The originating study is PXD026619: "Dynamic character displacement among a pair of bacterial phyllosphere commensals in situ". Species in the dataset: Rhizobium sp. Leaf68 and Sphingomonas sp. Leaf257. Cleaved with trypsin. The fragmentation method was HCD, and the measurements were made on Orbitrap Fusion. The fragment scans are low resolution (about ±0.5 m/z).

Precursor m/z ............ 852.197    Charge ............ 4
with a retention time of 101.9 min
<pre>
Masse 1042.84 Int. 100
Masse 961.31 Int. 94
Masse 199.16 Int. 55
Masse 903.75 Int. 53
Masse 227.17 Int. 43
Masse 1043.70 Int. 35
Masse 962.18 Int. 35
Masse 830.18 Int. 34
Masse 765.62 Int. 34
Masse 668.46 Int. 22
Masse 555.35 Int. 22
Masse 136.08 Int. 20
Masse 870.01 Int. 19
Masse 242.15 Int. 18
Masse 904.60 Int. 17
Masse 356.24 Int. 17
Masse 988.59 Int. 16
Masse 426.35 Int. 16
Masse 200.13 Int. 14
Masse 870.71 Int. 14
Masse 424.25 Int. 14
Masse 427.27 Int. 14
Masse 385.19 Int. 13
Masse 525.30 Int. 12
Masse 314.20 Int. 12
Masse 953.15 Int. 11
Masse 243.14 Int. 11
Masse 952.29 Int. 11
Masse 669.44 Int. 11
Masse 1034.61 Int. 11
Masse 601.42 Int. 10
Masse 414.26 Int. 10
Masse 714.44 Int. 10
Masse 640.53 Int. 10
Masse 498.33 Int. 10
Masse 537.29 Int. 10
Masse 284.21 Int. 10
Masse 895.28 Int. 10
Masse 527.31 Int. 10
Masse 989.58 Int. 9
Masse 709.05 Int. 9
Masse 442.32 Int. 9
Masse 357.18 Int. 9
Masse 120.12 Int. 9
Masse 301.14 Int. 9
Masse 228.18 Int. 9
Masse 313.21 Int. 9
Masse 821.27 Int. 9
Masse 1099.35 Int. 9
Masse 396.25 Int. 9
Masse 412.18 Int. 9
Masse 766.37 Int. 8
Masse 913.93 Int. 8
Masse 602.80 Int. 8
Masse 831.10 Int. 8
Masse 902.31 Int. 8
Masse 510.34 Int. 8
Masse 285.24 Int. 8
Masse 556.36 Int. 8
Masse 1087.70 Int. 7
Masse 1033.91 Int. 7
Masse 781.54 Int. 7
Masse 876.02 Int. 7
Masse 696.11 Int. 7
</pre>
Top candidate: LLEAAGLLQGENLYDFENTQVVHHLNQALR, 99%
PTMs: none
Calculated monoisotopic mass: 3404.7477 Da
Share of listed intensity explained: 59%
Bonds covered: 17 of 29
Protein: Protein translocase subunit SecA (secA, A0A147J9K7)
Location: 273-302
Stretches of unproven order: Q9-N12, N18-V21, N26-R30
Fragment ions: 1042.84 y17++ | 961.31 y16++ | 199.16 a2+ | 903.75 y15++ | 227.17 b2+ | 830.18 y14++ | 765.62 y13++ | 668.46 b7+ | 555.35 b6+ | 136.08 Imm-Y | 356.24 b3+ | 988.59 y8+ | 426.35 y7++ | 669.44 b7+ iso1 | 601.42 y5+ | 714.44 y6+ | 498.33 b5+ | 537.29 b6-H2O+ | 527.31 a6+ | 989.58 y8+ iso1 | 120.12 Imm-F | 1099.35 y18++ | 556.36 b6+ iso1 | 1087.70 y9+ | 781.54 b8+ | 876.02 y22+++